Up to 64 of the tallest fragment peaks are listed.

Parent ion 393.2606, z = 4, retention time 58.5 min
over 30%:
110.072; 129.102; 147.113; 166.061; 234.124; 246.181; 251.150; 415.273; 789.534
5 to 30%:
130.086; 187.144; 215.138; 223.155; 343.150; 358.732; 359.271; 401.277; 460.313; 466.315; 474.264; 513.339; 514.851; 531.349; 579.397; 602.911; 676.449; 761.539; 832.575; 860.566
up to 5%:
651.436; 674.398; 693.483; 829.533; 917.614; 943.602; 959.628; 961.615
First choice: IHPLVRLPLATIVK (confidence 99%)
Modified residues: none
Calculated mass: 1569.0130 Da
Mass error: +0.2 ppm
Explained intensity: 67%
Source protein: Metastasis-associated protein MTA2 (Mta2, Q9R190)
Residues: 509-522
Order taken from the database: I1-H2, P3-R6, P8-L9, T11-I12
Interpreted peaks: {"b2": 251.150, "Imm-H": 110.072, "y1": 147.113, "y2": 246.181, "y1-H2O": 129.102, "b7^2": 415.273, "int(TI-CO)": 187.144, "int(PLVRL)": 579.397, "y1-NH3": 130.086, "y4": 460.313, "a2": 223.155, "b6^2": 358.732, "int(TI)": 215.138, "int(PLVR)": 466.315, "y5": 531.349, "y11-H2O^2": 602.911, "int(PLVRLP)": 676.449, "y5-H2O": 513.339, "y12-H2O^2": 651.436, "b7": 829.533}

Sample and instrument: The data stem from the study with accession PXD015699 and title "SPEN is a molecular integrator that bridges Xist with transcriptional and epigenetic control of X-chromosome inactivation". Sample origin: Mus musculus. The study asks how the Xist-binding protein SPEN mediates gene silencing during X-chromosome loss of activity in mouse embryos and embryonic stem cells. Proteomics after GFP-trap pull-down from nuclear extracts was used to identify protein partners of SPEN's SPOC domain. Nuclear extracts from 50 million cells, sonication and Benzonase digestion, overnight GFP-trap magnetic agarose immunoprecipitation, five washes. Conditions of this sample: material: nuclear extract; extract: GFP-trap immunoprecipitate. Enzymatic digestion was performed using trypsin. The peptide ions were fragmented by HCD; the mass spectrometer was Q Exactive HF-X.